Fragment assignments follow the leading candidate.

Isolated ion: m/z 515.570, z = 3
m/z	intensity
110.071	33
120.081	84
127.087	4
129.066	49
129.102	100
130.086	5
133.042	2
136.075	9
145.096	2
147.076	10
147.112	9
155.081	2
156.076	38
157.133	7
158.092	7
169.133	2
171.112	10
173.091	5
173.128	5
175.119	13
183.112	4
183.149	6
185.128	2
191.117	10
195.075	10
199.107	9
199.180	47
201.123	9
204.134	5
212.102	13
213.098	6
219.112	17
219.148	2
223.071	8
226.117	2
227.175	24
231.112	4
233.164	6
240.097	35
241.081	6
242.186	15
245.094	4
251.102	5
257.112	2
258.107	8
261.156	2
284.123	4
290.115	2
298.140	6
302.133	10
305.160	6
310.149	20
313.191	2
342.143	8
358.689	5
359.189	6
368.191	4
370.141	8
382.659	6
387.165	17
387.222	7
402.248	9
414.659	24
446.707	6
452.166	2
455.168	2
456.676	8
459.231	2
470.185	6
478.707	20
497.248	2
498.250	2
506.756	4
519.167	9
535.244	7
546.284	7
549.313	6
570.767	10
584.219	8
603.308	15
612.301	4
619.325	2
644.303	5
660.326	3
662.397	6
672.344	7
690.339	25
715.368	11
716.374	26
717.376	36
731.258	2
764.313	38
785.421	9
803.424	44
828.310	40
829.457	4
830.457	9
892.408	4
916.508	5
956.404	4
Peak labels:
120.08 → Imm-F
828.31 → y7
156.08 → y1
764.31 → y7-CH4SO
240.10 → b2-H2O
110.07 → Imm-H
414.66 → y7++
310.15 → y3
478.71 → y8++
387.17 → b3-H2O
570.77 → y10++
519.17 → int(PM(ox)NC(cam))
584.22 → y5
258.11 → b2
535.24 → y9++
241.08 → b2-NH3
382.66 → y7-CH4SO++
470.19 → y4
446.71 → y8-CH4SO++
213.10 → y2
644.30 → y11++
612.30 → y11-CH4SO++
892.41 → y8-CH4SO
956.40 → y8
731.26 → y6
133.04 → Imm-C(cam)
Plausible peptides:
- EQFALKPM(ox)NC(cam)PGH: 99%
Modifications: oxidation on M8 and carbamidomethylation on C10 | Calculated mass: 1543.6912 Da | Matched intensity: 37% | Bonds covered: 11 of 12 | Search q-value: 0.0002 | Precursor neutral mass: 1543.688 Da | Peptide ends: one end was not made by the enzyme

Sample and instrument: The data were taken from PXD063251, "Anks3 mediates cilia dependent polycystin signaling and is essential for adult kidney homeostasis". Origin (species): Mus musculus. Recorded for this sample: strain: Pkd1 flox/flox; Pax8rtTA; TetOCre; material: primary kidney cell culture; extract: anti-Anks3 immunoprecipitate, 75 kDa gel band. Protein cleavage by trypsin. Instrument: Q Exactive Plus.